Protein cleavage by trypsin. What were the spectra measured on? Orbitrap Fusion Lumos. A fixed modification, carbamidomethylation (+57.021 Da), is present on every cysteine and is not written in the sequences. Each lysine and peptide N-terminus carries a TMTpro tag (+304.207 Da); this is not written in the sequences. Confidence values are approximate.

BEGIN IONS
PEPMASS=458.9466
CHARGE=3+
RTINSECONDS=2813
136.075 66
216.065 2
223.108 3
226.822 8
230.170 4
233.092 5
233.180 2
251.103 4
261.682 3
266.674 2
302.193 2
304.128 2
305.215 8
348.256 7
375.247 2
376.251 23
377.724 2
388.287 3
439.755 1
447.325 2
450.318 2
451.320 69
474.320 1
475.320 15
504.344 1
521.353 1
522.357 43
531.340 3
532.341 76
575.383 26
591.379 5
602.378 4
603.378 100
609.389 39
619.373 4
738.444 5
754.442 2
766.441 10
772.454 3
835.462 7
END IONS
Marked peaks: 451.320 is y1 +K, 522.357 is y2 +A, 261.682 is y2(2+), 609.389 is y3 +S, 772.454 is y4 +Y, 376.251 is b1 +A, 475.320 is b2 +V, 532.341 is b3 +G, 603.378 is b4 +A, 766.441 is b5 +Y, 591.379 is y3-H2O, 754.442 is y4-H2O, 377.724 is y4-H2O(2+), 835.462 is b6-H2O, 348.256 is a1, 447.325 is a2, 504.344 is a3, 575.383 is a4, 738.444 is a5, 223.108 is int YS-CO, 233.092 is int YS-H2O, 251.103 is int YS, 136.075 is imm. Y, 305.215 is tag ion
What it could be: {"AVGAYSAK": "99%"}
Formula: C50[13C]14H105N11[15N]4O17
Calculated monoisotopic mass: 1373.8164 Da
Error: +1.1 ppm
Share of listed intensity explained: 92%
Backbone bonds with an ion: 7 of 7
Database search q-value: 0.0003
Precursor neutral mass: 1373.818 Da